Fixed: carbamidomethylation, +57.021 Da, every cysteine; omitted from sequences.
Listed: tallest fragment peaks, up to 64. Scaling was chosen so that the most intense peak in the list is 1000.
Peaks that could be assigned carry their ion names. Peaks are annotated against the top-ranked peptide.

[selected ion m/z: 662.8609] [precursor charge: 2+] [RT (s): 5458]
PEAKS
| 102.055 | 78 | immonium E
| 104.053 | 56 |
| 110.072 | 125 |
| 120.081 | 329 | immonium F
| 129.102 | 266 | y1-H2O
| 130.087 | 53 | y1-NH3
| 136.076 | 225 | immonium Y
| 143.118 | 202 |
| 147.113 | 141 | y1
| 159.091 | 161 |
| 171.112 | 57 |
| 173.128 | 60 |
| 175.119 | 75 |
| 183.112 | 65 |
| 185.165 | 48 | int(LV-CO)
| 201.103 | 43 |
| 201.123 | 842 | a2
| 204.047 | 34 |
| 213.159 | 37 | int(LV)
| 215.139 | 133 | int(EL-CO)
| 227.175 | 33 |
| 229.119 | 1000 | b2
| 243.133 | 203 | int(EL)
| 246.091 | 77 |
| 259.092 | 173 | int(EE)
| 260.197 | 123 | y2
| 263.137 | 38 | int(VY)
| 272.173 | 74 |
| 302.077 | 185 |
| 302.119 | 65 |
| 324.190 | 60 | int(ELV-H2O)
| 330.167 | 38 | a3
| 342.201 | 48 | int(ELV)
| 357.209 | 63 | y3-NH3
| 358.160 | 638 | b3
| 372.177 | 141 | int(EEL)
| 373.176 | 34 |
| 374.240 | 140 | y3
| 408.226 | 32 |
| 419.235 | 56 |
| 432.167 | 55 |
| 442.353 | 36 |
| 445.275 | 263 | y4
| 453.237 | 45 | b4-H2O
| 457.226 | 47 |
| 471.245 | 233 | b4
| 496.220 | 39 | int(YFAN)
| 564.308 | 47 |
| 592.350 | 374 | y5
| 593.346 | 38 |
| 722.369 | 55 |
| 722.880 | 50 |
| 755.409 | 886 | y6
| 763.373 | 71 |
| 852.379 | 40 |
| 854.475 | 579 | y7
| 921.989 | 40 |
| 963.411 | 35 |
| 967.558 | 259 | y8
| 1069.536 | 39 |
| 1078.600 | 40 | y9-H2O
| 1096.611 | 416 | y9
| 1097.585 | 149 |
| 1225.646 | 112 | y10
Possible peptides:
* VEELVYFANLK | almost certain, 99%
PTMs: none; Molecular formula: C63H97N13O18; Calculated mass: 1323.7075 Da; Observed mass: 1323.707 Da

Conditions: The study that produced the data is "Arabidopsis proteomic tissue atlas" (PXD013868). Sample organism: Arabidopsis thaliana. Sample details: strain: Columbia-0; genotype: wild type. Proteins were cut into peptides with trypsin. The instrument was Q Exactive HF, and the fragmentation method was HCD.